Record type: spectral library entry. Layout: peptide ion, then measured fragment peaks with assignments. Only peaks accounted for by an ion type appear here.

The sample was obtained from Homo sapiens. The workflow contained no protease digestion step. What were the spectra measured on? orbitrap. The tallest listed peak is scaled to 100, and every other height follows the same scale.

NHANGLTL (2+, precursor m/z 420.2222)
[74.06,49] <immonium T>
[86.10,100] <immonium L/I>
[110.07,6] <immonium H>
[132.10,55] <y_1>
[215.14,14] <y_2-H2O>
[233.15,45] <y_2>
[235.08,8] <b_2-NH3>
[252.11,33] <b_2>
[323.15,12] <b_3>
[346.16,3] <b_7-NH3^2+>
[354.67,8] <b_7^2+>
[437.19,3] <b_4>
[477.18,5] <b_5-NH3>
[494.21,41] <b_5>
[579.30,11] <a_6>
[590.27,3] <b_6-NH3>
[607.29,30] <b_6>
[690.33,5] <b_7-H2O>
Estimated confidence: 0.99

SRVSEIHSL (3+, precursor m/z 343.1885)
[72.08,83] <immonium V>
[86.10,100] <immonium L/I>
[110.07,46] <immonium H>
[132.10,19] <y_1>
[225.10,9] <int. HS>
[227.11,45] <b_2-NH3>
[244.14,56] <b_2>
[251.15,32] <int. IH>
[315.21,15] <a_3>
[338.18,19] <y_3-H2O>
[356.19,28] <y_3>
[412.23,16] <b_4-H2O>
[430.24,26] <b_4>
[451.27,7] <y_4-H2O>
[469.28,21] <y_4>
[559.28,13] <b_5>
[580.31,15] <y_5-H2O>
Estimated confidence: 0.99

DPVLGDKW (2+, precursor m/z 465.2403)
[159.09,30] <immonium W>
[185.09,100] <a_2>
[195.08,7] <b_2-H2O>
[205.10,13] <y_1>
[213.09,89] <b_2>
[286.14,12] <int. LGD>
[301.15,23] <y_5-NH3^2+>
[312.16,51] <b_3>
[316.17,7] <y_2-NH3>
[333.19,56] <y_2>
[385.21,7] <int. VLGD>
[414.24,18] <int. LGDK>
[448.22,10] <y_3>
[487.23,14] <y_4-H2O>
[505.24,61] <y_4>
[600.32,13] <y_5-H2O>
[618.33,81] <y_5>
[717.39,30] <y_6>
Estimated confidence: 0.99

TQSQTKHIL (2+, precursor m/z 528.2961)
[74.06,34] <a_1>
[84.08,31] <immonium K-NH3>
[86.10,94] <immonium L/I>
[110.07,27] <immonium H>
[212.10,9] <b_2-H2O>
[230.11,63] <b_2>
[245.19,13] <y_2>
[317.15,9] <b_3>
[382.24,19] <y_3>
[611.39,12] <y_5>
[793.40,62] <b_7-H2O>
[811.40,35] <b_7>
[826.48,87] <y_7>
[896.49,32] <a_8>
[906.48,10] <b_8-H2O>
[924.49,22] <b_8>
[937.51,18] <y_8-NH3>
[954.53,6] <y_8>
[1055.59,100] <prec>
Estimated confidence: 0.99